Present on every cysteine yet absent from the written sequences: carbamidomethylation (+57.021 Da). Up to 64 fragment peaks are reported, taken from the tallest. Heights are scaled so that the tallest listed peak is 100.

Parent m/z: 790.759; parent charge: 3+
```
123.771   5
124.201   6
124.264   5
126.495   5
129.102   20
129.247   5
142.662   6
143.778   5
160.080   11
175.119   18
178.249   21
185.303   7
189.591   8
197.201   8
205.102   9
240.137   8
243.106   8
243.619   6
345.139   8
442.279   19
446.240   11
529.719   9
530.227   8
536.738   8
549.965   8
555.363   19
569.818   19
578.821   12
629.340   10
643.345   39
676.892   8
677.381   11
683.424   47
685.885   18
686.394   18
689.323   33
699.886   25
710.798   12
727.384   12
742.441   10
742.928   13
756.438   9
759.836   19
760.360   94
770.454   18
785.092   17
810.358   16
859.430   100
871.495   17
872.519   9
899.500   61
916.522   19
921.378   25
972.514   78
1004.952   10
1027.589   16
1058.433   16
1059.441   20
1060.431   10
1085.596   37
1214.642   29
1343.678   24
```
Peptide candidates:
1. RATLLQSEKEELLVANEAAER - 0.99
Modified residues: none
Chemical formula: C100H172N30O36
Monoisotopic mass: 2369.2551 Da
Share of listed intensity explained: 62%
Bond coverage: 14 of 20
Measured neutral mass: 2369.255 Da
What each peak is: 175.119 = y1 | 345.139 = int(QSE) | 442.279 = b4 | 446.240 = y4 | 555.363 = b5 | 569.818 = b10-H2O++ | 578.821 = b10++ | 643.345 = b11++ | 683.424 = b6 | 689.323 = y6 | 699.886 = b12++ | 727.384 = y13-H2O++ | 760.360 = y7 | 770.454 = b7 | 785.092 = parent-NH3+++ | 859.430 = y8 | 899.500 = b8 | 972.514 = y9 | 1027.589 = b9 | 1085.596 = y10 | 1214.642 = y11 | 1343.678 = y12

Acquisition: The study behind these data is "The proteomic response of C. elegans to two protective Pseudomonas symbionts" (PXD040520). Sampled organism(s): Caenorhabditis elegans. Recorded for this sample: material: whole body; genotype: wild type; treatment: Escherichia coli OP50 (control); time: 12 h post L4 (young adult); medium: peptone-free medium plates. Enzymatic digestion was performed using trypsin. Acquisition: HCD on Orbitrap Fusion Lumos.